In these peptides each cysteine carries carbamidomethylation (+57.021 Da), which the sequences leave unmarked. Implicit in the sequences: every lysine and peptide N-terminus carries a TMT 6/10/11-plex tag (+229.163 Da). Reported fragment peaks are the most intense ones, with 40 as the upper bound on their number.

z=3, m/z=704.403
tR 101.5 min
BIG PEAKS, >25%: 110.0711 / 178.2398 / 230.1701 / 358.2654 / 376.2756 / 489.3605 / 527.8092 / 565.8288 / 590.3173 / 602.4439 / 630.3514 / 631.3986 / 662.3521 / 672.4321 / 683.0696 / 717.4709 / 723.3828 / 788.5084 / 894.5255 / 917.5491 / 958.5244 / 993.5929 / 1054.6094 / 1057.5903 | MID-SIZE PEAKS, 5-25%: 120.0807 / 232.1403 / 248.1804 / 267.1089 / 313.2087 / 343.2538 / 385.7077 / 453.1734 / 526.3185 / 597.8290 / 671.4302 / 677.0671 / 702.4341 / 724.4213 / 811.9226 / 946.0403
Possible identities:
#1 M[Oxidation]VNPTLGVHEADLLK: almost certain
Mods: oxidation on M1
Calculated mass: 2110.1862 Da
Bonds covered: 9 of 14
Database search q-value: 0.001
Protein match: proton-translocating NAD(P)(+) transhydrogenase (NNT, A0ABI7ZK95)
Position in protein: 134-148
Protein's organism: Felis catus
Neutral mass: 2110.187 Da
Order not shown by the fragments: M1-N3, P4-G7
What each peak is: 788.5084 [y5]; 683.0696 [parent-CH4SO 3+]; 376.2756 [y1]; 230.1701 [intact tag]; 110.0711 [imm(H)]; 917.5491 [y6]; 993.5929 [b8-CH4SO]; 894.5255 [b7-CH4SO]; 958.5244 [b7]; 602.4439 [y3]; 527.8092 [y7 2+]; 489.3605 [y2]; 717.4709 [y4]; 662.3521 [b10 2+]; 1057.5903 [b8]; 1054.6094 [y7]; 358.2654 [y1-H2O]; 590.3173 [b3]; 597.8290 [b9 2+]; 267.1089 [internal HE]; 526.3185 [b3-CH4SO]; 811.9226 [b13 2+]; 453.1734 [internal HEAD]; 724.4213 [b5-CH4SO]

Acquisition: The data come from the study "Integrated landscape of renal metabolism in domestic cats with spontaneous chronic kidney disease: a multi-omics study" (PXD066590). The sample was taken from Felis catus. Sample conditions: material: kidney medulla. Proteins were digested with trypsin. Analysis was carried out on Orbitrap Fusion Lumos.